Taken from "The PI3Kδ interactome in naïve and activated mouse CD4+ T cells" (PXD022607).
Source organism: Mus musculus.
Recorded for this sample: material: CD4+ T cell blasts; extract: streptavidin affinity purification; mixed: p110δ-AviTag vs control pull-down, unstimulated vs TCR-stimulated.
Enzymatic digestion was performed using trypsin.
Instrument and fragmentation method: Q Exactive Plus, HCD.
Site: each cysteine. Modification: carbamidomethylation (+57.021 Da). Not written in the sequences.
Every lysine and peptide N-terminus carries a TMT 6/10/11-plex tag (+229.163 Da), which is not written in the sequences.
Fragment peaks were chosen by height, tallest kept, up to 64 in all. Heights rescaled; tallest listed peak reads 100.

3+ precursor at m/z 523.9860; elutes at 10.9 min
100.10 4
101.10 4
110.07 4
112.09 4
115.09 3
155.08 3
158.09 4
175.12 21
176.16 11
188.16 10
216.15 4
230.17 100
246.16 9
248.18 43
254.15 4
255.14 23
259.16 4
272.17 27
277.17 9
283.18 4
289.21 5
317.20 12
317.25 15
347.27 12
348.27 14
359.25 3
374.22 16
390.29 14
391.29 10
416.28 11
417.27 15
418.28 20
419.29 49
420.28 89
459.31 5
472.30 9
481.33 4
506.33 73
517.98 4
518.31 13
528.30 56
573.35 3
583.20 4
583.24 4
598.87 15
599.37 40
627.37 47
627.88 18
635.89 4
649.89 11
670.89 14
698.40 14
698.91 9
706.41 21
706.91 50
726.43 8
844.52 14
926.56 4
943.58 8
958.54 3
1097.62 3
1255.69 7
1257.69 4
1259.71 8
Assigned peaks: y1 +R = 175.12; y2 +P = 272.17; y5 +NTK = 844.52; y6 +V = 943.58; y6^2 = 472.30; y9^2 +PGV = 598.87; b1 +S = 317.20; b2 +G = 374.22; b4 +PG = 528.30; b5 +V = 627.37; b6 +V = 726.43; b9^2 +NTK = 649.89; y1-17 = 158.09; y2-17 = 255.14; y6-17 = 926.56; a1 = 289.21; a5 = 599.37; precursor-18^3 = 517.98; precursor-17^3 = 518.31; PGV internal = 254.15; NTK internal = 573.35; Imm-R-17 = 112.09; whole tag = 230.17
Possible sequences: {"SGPGVVNTKPR": "99%"}
Calculated monoisotopic mass: 1568.9404 Da
Precursor error: -2.7 ppm
Explained intensity: 42%
Taxon: Mus musculus
Observed mass: 1568.936 Da